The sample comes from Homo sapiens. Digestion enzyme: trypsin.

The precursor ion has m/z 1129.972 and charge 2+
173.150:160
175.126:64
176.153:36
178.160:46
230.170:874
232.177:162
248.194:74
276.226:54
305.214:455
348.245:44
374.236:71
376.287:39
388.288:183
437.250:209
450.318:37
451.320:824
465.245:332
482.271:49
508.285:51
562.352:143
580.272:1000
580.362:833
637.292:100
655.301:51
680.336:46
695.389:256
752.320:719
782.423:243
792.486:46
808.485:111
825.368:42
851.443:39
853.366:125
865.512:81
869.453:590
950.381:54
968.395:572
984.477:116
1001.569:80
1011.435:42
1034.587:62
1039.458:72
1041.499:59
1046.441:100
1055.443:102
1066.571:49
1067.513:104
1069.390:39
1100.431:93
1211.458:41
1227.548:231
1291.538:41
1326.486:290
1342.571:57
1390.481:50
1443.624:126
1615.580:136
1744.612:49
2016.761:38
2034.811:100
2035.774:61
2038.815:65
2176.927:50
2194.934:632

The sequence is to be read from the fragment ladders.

The precursor is at m/z 1129.972, its charge is 2+, and its neutral mass is 2257.929 Da.

Beginning at water plus a proton (19.018), read the y ions from the C-terminus:
y1 451.320: +432.302 = K(+304.21)
y2 580.362: +129.042 = E
y3 695.389: +115.027 = D
y4 782.423: +87.034 = S
y5 869.453: +87.030 = S
y6 984.477: +115.024 = D
y8 1291.538: +307.061 = a mass that would fit C(+57.02) + M(+15.99)
Last y -> MH+ (whole peptide): 967.40 = residues left unassigned

b series (read from the N-terminus; start 1.007, a proton):
b1 465.245: +464.238 = C(+57.02) with the terminal +304.21
b2 580.272: +115.027 = D
b3 637.292: +57.020 = G
b4 752.320: +115.028 = D
b5 853.366: +101.046 = T
b6 968.395: +115.029 = D
b? 1390.481: +422.086 = residues left unassigned

These steps get as far as [+304.2071]-C[+57.0215]DGDTD[307.061]DSSDEK[+304.2071], leaving the gaps open.

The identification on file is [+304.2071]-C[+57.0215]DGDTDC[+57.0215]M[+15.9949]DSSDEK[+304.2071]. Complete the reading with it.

C[+57.0215]M[+15.9949] accounts for the 307.061 gap (calc. 307.066).
The whole peptide comes to 2257.927 Da, against 2257.929 measured.

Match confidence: 0.99
Annotation: 451.320 (y1) | 580.362 (y2) | 695.389 (y3) | 782.423 (y4) | 869.453 (y5) | 984.477 (y6) | 1291.538 (y8) | 465.245 (b1) | 580.272 (b2) | 637.292 (b3) | 752.320 (b4) | 853.366 (b5) | 968.395 (b6) | 1390.481 (b9) | 562.352 (y2-H2O) | 851.443 (y5-H2O) | 1067.513 (y7-CH4SO) | 1227.548 (y8-CH4SO) | 1342.571 (y9-CH4SO) | 1443.624 (y10-CH4SO) | 950.381 (b6-H2O) | 1211.458 (b8-CH4SO) | 1326.486 (b9-CH4SO) | 1615.580 (b12-CH4SO) | 1744.612 (b13-CH4SO) | 437.250 (a1) | 825.368 (a5) | 305.214 (cleaved tag)